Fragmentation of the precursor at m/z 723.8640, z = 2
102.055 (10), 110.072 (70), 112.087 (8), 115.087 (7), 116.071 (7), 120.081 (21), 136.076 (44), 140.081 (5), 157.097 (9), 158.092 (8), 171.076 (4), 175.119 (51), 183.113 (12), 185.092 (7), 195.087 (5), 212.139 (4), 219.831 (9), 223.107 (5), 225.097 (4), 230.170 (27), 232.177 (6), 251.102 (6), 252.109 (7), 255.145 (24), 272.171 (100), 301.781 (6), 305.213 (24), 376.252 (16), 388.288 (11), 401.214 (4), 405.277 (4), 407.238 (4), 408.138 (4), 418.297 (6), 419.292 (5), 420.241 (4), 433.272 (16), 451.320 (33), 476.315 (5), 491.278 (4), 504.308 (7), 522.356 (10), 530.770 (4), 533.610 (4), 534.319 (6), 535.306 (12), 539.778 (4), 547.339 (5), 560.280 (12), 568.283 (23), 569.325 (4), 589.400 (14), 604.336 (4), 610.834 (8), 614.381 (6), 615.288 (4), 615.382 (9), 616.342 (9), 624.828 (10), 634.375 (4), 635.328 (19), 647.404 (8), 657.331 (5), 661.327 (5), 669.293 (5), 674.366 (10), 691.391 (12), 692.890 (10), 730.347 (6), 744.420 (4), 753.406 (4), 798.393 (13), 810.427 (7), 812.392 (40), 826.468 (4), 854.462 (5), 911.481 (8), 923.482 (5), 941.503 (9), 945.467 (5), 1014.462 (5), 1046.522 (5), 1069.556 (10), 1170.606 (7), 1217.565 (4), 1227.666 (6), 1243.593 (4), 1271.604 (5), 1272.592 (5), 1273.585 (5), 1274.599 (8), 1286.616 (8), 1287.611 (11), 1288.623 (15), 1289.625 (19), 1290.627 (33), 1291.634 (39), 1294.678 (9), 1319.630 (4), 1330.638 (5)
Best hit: (tmtpro)-QSDYFTEPR
P(correct): 99%
Mods: a TMTpro tag on the N-terminus
Calculated monoisotopic mass: 1445.7111 Da
Error: +1.6 ppm
Share of listed intensity explained: 35%
Bonds covered: 7 of 8
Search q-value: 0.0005
Marked peaks: 175.119 y1 | 272.171 y2 | 401.214 y3 | 812.392 y6 | 433.272 b1 | 635.328 b3 | 798.393 b4 | 945.467 b5 | 1272.592 b8 | 158.092 y1-NH3 | 255.145 y2-NH3 | 405.277 a1 | 102.055 Imm-E | 112.087 Imm-R-NH3 | 120.081 Imm-F | 136.076 Imm-Y | 305.213 cleaved tag | 1273.585 b8 iso1 | 1274.599 b8 iso2

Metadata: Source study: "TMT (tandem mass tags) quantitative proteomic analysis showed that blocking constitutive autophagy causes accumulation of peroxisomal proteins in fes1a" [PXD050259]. Organism: Arabidopsis thaliana. The sample: material: seedlings; medium: MS solid medium. The digesting enzyme was trypsin. Spectra were recorded on Q Exactive HF using HCD fragmentation.